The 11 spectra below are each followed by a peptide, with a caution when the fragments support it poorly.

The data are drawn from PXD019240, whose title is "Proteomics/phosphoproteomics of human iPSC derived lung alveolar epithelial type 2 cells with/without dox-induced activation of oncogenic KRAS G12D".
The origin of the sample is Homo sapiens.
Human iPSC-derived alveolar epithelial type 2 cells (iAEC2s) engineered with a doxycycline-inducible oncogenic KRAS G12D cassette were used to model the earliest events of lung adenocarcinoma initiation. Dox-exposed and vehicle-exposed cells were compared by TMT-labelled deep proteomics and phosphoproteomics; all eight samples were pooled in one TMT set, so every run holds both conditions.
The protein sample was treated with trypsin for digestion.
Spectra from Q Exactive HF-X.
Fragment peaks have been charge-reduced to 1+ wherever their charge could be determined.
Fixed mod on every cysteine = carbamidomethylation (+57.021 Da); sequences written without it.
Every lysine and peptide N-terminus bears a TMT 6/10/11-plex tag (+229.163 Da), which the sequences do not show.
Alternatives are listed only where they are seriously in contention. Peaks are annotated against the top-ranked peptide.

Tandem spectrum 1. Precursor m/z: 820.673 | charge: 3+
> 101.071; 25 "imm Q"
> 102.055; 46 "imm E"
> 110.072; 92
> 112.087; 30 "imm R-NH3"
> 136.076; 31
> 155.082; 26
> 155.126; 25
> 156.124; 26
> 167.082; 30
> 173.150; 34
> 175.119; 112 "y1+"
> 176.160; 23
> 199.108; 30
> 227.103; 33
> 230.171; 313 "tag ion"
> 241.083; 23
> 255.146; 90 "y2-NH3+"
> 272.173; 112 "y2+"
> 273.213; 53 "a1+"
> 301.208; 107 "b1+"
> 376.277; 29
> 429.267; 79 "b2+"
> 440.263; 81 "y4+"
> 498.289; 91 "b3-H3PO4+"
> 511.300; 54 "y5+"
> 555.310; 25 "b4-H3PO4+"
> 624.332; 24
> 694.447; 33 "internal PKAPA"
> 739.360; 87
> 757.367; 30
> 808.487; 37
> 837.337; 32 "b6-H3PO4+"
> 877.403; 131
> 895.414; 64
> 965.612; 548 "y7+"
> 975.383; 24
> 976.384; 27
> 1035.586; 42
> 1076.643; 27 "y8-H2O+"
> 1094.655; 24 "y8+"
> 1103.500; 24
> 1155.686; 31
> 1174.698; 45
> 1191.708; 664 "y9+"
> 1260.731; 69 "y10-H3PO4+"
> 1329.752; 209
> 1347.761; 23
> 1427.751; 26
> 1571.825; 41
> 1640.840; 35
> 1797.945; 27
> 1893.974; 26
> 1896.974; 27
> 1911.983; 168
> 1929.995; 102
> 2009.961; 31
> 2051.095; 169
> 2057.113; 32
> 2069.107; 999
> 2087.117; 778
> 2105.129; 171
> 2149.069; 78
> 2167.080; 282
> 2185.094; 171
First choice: AQS(ph)GS(ph)DS(ph)S(ph)PEPKAPAPR
ID confidence: 98%
Chemical formula: C85[13C]8H156N24[15N]2O43P4; Calculated mass: 2458.9979 Da; Organism: Homo sapiens; Residues whose order the peaks leave open: S3-S8, P11-K12, P14-A15

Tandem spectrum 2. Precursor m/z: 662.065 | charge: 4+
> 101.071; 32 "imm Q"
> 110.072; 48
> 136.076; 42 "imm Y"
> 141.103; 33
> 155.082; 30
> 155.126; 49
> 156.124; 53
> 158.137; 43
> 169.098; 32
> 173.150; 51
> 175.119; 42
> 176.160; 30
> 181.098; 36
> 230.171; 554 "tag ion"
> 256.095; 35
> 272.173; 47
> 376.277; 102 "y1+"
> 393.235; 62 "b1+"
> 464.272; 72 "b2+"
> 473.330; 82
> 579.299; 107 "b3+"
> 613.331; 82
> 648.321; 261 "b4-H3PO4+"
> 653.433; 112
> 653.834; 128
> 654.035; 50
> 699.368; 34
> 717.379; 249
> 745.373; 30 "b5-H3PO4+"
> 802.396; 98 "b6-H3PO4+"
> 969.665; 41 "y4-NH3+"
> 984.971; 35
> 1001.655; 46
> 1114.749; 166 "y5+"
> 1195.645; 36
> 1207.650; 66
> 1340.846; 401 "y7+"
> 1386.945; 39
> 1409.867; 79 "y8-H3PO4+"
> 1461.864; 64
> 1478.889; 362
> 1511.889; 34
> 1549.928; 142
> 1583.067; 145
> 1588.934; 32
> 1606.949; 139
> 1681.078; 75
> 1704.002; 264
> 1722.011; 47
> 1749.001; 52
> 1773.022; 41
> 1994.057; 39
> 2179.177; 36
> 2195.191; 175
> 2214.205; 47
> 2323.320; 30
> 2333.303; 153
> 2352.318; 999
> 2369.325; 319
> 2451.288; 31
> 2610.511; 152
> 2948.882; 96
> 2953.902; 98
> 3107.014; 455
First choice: YADS(ph)PGAS(ph)S(ph)PEQPKRK
ID confidence: 98%
Chemical formula: C97[13C]12H179N25[15N]3O41P3; Calculated mass: 2644.2309 Da; Organism: Homo sapiens; Residues whose order the peaks leave open: S4-S9, P10-E11, Q12-R15

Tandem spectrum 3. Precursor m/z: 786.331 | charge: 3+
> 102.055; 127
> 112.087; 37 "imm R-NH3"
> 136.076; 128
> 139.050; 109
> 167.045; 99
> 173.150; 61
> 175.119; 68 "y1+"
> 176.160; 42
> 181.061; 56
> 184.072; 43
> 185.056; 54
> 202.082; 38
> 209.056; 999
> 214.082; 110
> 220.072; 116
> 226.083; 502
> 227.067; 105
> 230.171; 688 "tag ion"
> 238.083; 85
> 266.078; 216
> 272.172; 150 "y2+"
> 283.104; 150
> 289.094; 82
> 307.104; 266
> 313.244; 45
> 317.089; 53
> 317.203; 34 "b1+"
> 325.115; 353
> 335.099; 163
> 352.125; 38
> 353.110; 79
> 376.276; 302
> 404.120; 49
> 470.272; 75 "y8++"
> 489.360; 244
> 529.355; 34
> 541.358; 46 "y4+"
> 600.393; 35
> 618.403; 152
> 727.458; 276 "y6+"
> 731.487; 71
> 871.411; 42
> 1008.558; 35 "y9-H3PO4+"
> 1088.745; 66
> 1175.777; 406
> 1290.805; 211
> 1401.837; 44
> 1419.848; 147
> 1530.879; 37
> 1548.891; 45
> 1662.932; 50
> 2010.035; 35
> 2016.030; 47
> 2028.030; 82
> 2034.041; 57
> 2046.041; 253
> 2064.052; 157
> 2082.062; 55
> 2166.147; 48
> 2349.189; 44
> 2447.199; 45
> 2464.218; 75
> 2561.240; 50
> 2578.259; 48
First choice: SS(ph)S(ph)QSGSGPSS(ph)PDSVLRPR
ID confidence: 15%
Other candidates: SS(ph)SQS(ph)GSGPSS(ph)PDSVLRPR (10%); SS(ph)SQSGS(ph)GPSS(ph)PDSVLRPR (5%); SS(ph)SQSGSGPS(ph)S(ph)PDSVLRPR (5%)
These differ only in where the modification sits.

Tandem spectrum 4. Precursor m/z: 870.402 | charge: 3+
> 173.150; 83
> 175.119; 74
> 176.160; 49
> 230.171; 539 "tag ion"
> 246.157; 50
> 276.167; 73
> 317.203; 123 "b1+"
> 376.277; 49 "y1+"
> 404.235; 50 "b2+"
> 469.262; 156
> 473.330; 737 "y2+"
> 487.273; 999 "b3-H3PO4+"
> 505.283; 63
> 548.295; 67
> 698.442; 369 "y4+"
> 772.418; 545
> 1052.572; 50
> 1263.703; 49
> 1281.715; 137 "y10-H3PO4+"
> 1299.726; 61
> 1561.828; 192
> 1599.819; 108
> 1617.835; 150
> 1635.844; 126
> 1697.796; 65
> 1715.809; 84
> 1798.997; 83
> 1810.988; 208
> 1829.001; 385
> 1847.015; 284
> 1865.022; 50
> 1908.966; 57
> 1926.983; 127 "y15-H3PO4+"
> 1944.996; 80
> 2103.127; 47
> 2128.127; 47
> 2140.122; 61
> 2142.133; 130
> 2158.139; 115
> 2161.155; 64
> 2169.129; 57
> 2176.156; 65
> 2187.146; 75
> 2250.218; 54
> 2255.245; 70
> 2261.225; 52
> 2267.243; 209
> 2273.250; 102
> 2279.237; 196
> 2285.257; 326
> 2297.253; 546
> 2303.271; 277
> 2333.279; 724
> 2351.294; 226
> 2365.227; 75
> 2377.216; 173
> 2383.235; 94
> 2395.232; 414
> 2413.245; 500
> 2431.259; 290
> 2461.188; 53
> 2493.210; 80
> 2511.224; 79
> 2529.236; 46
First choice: SST(ph)PPRQS(ph)PSRSSS(ph)PQPK
ID confidence: 10%
Other candidates: SSTPPRQS(ph)PS(ph)RSSS(ph)PQPK (10%); SST(ph)PPRQSPS(ph)RSSS(ph)PQPK (10%); SST(ph)PPRQSPSRS(ph)SS(ph)PQPK (5%)
These differ only in where the modification sits.

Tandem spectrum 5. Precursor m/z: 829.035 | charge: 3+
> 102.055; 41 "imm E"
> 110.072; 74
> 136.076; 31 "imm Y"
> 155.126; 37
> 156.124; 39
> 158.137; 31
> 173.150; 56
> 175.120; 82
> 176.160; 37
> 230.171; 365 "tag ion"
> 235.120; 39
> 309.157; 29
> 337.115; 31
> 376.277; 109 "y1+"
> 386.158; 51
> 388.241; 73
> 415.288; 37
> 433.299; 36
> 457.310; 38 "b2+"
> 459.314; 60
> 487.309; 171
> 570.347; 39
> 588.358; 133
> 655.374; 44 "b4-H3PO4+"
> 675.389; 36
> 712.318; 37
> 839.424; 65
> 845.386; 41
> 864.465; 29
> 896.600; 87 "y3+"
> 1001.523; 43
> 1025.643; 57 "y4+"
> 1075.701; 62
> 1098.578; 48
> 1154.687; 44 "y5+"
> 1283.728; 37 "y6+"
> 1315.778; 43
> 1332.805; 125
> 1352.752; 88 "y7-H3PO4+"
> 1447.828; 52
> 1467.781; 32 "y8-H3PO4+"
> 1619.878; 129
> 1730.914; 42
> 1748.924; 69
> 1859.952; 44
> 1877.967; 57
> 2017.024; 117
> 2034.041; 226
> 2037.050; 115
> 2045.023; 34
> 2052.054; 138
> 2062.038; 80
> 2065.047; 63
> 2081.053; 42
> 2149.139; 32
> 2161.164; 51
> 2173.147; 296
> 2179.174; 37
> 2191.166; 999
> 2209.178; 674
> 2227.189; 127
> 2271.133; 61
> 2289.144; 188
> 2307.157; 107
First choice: ARES(ph)S(ph)DS(ph)EEEYKK
ID confidence: 85%
Chemical formula: C87[13C]12H163N21[15N]3O43P3; Calculated mass: 2484.0832 Da; Organism: Homo sapiens; Residues whose order the peaks leave open: A1-R2, E3-S7, Y11-K12

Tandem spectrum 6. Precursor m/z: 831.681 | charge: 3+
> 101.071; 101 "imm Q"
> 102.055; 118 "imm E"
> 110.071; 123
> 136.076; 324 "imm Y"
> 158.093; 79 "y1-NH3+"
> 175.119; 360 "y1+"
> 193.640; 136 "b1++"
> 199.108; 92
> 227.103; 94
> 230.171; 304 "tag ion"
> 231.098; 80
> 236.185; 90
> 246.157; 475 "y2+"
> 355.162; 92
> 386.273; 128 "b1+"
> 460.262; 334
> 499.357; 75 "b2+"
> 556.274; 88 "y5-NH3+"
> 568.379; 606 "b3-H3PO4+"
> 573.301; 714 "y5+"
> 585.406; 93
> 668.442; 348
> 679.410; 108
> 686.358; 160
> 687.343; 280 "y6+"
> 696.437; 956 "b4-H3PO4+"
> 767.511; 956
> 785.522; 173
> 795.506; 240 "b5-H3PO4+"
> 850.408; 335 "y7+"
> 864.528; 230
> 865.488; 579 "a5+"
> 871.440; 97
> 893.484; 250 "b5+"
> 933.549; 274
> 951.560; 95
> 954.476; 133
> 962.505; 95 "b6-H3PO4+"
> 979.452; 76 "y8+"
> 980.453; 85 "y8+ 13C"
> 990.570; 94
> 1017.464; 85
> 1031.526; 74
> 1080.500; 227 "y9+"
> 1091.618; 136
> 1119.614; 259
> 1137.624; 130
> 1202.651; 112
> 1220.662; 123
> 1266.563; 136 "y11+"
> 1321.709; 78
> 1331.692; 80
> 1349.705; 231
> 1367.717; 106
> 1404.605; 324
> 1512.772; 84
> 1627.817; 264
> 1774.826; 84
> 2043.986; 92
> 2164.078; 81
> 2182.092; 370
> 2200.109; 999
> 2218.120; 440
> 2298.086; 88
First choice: RIS(ph)QVS(ph)S(ph)GETEYNPTEAR
ID confidence: 98%
Chemical formula: C91[13C]4H157N27[15N]O44P3; Calculated mass: 2492.0226 Da; Organism: Homo sapiens; Residues whose order the peaks leave open: S3-V5, G8-E9, P14-E16

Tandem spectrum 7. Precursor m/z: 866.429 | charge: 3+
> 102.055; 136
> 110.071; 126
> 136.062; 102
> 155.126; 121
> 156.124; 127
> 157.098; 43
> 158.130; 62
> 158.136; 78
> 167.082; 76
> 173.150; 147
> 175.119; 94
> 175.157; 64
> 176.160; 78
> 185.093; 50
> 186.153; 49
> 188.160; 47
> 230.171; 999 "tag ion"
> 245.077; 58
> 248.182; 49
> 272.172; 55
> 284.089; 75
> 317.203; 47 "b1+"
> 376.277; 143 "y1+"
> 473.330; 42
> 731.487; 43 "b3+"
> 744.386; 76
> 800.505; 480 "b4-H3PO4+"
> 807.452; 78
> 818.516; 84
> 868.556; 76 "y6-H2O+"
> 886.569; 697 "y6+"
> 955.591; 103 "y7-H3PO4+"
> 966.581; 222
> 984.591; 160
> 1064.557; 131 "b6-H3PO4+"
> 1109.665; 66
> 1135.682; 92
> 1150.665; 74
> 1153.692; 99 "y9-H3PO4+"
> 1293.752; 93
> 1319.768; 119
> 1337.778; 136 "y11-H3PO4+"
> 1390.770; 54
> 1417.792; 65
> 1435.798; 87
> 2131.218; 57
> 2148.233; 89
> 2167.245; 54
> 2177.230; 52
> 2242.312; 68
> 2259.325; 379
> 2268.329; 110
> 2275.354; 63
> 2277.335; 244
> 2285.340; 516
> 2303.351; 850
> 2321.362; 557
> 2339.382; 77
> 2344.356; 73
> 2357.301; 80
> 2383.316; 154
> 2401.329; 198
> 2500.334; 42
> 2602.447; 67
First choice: SGKS(ph)PS(ph)PSPTS(ph)PGSLRK
ID confidence: 45%
Other candidates: SGKSPS(ph)PS(ph)PTS(ph)PGSLRK (35%); SGKS(ph)PSPS(ph)PTS(ph)PGSLRK (10%)
These differ only in where the modification sits.
Organism: Homo sapiens

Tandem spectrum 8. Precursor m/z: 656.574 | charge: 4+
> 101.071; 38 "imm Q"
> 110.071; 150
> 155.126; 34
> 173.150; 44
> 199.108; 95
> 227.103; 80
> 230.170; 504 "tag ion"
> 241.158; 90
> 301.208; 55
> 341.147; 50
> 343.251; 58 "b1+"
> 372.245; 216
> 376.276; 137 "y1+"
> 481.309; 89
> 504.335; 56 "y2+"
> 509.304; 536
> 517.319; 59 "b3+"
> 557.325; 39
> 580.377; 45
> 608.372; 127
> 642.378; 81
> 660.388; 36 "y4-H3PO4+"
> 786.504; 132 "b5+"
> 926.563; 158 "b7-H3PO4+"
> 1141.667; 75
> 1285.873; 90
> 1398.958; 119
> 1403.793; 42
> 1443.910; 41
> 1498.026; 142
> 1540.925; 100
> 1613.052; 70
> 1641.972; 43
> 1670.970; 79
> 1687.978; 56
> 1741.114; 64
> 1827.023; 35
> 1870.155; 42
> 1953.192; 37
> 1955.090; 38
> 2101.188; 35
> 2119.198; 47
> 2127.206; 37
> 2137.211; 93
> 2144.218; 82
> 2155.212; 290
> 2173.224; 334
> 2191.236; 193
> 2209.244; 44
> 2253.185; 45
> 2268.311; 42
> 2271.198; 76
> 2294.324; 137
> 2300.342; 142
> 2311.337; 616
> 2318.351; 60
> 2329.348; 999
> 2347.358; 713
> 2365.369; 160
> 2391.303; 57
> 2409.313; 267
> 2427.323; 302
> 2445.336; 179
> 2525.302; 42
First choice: LSSLRAS(ph)TS(ph)KSES(ph)SQK
ID confidence: 10%
Other candidates: LSSLRAS(ph)TSKS(ph)ES(ph)SQK (10%); LSSLRASTS(ph)KS(ph)ES(ph)SQK (10%); LSSLRAS(ph)TSKS(ph)ESS(ph)QK (5%)
These differ only in where the modification sits.

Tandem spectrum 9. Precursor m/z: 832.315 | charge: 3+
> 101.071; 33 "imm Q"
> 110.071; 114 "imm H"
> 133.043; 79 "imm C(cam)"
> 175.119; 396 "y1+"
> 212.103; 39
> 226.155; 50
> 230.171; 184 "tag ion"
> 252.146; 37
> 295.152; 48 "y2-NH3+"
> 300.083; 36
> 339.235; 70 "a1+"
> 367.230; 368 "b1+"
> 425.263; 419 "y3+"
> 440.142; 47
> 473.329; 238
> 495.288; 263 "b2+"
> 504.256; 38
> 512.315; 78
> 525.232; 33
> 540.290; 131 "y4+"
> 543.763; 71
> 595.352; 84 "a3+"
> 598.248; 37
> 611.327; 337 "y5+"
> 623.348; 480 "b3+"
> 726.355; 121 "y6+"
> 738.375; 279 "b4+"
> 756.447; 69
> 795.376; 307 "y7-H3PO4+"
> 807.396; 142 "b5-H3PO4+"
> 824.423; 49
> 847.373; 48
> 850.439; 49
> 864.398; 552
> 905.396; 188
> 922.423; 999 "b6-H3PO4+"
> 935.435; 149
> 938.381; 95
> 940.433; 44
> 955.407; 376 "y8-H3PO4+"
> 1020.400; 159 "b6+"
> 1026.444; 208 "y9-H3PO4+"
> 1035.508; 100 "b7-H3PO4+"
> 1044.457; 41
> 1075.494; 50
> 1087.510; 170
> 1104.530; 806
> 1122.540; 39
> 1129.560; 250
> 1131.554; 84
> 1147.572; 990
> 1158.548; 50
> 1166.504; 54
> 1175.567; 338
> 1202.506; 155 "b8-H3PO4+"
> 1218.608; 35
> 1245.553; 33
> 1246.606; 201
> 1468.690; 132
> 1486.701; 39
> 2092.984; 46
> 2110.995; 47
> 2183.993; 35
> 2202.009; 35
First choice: HQQDS(ph)DLS(ph)AACS(ph)DADLHR
ID confidence: 95%
Chemical formula: C87[13C]4H147N29[15N]O44P3S; Calculated mass: 2493.9226 Da; Organism: Homo sapiens; Residues whose order the peaks leave open: S5-D6, L7-S12, L16-H17

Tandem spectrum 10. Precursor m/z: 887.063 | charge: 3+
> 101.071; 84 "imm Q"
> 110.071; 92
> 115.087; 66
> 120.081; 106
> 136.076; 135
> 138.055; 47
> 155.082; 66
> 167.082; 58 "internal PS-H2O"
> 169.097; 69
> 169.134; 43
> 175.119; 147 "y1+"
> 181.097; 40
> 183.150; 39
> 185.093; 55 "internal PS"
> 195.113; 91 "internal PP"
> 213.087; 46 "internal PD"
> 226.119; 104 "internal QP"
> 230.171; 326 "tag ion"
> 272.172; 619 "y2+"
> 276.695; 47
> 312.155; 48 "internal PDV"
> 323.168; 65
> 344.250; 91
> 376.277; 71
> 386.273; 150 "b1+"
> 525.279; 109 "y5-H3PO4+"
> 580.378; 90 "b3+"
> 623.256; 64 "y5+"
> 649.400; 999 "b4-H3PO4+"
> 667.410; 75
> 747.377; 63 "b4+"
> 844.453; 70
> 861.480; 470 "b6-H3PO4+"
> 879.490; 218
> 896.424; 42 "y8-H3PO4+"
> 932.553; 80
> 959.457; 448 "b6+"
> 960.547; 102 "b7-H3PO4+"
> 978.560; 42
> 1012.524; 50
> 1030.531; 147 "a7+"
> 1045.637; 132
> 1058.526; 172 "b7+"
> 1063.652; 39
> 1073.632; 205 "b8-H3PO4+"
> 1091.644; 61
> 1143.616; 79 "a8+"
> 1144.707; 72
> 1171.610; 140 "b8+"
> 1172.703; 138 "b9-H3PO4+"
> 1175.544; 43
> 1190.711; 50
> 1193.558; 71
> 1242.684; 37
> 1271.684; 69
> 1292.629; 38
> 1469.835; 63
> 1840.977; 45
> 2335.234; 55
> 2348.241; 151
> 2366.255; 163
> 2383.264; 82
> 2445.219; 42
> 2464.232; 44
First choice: RPPS(ph)PDVIVLS(ph)DNEQPSS(ph)PR
ID confidence: 90%
Other candidates: RPPS(ph)PDVIVLS(ph)DNEQPS(ph)SPR (5%)
These differ only in where the modification sits.
Chemical formula: C101[13C]4H175N29[15N]O44P3; Calculated mass: 2658.1696 Da; Organism: Homo sapiens; Residues whose order the peaks leave open: P5-D6, V9-Q15, P16-S18

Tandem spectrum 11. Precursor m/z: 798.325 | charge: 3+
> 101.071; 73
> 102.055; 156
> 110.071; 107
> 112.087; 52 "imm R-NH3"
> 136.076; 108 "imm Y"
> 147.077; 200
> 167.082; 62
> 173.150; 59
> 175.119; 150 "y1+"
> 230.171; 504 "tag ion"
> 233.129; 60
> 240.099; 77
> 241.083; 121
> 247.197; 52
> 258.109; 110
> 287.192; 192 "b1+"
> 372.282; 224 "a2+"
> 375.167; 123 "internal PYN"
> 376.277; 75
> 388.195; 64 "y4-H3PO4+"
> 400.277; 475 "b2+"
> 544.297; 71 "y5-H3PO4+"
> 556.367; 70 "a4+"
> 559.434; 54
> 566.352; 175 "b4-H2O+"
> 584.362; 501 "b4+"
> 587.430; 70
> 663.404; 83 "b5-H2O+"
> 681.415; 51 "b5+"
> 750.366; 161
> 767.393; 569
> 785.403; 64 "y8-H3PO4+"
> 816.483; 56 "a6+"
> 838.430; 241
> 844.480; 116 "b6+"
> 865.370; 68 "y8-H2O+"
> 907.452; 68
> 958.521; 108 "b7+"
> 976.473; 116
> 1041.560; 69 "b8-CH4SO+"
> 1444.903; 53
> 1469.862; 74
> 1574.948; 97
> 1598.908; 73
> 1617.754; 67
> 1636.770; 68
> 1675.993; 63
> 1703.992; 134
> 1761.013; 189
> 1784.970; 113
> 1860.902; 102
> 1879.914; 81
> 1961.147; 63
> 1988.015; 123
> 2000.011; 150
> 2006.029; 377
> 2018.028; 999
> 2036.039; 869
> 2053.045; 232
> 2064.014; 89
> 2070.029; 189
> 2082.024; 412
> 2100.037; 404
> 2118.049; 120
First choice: GLPSPYNM(ox)S(ph)S(ph)APGSRS(ph)GSR
ID confidence: 25%
Other candidates: GLPSPYNM(ox)S(ph)S(ph)APGSRSGS(ph)R (25%); GLPSPYNM(ox)S(ph)SAPGS(ph)RS(ph)GSR (10%); GLPSPYNM(ox)SS(ph)APGS(ph)RS(ph)GSR (10%)
These differ only in where the modification sits.